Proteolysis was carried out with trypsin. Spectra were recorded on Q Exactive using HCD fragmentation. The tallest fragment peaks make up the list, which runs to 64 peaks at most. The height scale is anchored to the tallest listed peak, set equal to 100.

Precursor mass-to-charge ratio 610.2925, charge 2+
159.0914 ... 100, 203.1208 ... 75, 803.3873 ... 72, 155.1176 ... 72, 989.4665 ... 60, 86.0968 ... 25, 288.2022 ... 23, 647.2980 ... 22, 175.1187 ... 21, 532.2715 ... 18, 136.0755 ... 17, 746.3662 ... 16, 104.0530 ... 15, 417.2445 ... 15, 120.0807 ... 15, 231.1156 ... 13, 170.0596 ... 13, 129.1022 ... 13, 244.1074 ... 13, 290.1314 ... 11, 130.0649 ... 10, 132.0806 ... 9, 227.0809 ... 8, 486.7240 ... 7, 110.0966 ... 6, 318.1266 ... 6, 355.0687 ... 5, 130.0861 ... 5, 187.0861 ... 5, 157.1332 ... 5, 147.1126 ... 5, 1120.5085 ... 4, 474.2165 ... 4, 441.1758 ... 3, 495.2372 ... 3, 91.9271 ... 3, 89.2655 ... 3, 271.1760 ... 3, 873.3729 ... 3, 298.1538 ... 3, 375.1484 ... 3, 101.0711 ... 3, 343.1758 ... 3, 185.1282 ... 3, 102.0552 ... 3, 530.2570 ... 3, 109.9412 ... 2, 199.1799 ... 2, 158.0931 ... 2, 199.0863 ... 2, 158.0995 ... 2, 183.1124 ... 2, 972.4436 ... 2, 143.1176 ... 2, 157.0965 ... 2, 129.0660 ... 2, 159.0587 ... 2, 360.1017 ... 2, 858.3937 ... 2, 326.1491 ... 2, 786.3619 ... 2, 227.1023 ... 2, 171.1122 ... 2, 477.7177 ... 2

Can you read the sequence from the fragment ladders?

Taking the precursor at m/z 610.2925 with its charge of 2+, we get a neutral mass of 1218.570 Da.

y series from the C-terminal end, starting value H2O + H+ (19.018):
y1 175.1187: +156.1009 = R
y2 288.2022: +113.0835 = L/I
y3 417.2445: +129.0423 = E
y4 532.2715: +115.0270 = D
y5 647.2980: +115.0265 = D
y6 746.3662: +99.0682 = V
y7 803.3873: +57.0211 = G
y8 989.4665: +186.0792 = W
y9 1120.5085: +131.0420 = M
Gap from the last y ion to MH+: 99.07 = V

b series from the N-terminal end, starting value H+ (1.007):
b2 231.1156: +230.1083 = a gap that fits E + T, or M + V (order open)
b4 474.2165: +243.1009 = a gap that fits D + Q, or E + N, or G + W (order open)

Matched peptide: VMWGVDDEIR. Calculated mass: 1218.570 Da. The steps do not tell L from I, so the letters chosen there are not shown by the ladders.

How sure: very high, 99%
Fragment annotation:
- Imm-L/I, 86.10
- Imm-E, 102.06
- Imm-M, 104.05
- internal-GV-CO, 129.10
- internal-GV, 157.10
- y1-NH3, 158.09
- Imm-W, 159.09
- y1, 175.12
- a2, 203.12
- b2, 231.12
- internal-WG, 244.11
- y2-NH3, 271.18
- y2, 288.20
- internal-MW-CO, 290.13
- internal-MW, 318.13
- internal-WGV, 343.18
- internal-DDE, 360.10
- internal-MWG, 375.15
- y3, 417.24
- b4, 474.22
- y8-NH3++, 486.72
- y8++, 495.24
- y4, 532.27
- y5, 647.30
- y6, 746.37
- y7-NH3, 786.36
- y7, 803.39
- y8-NH3, 972.44
- y8, 989.47
- y9, 1120.51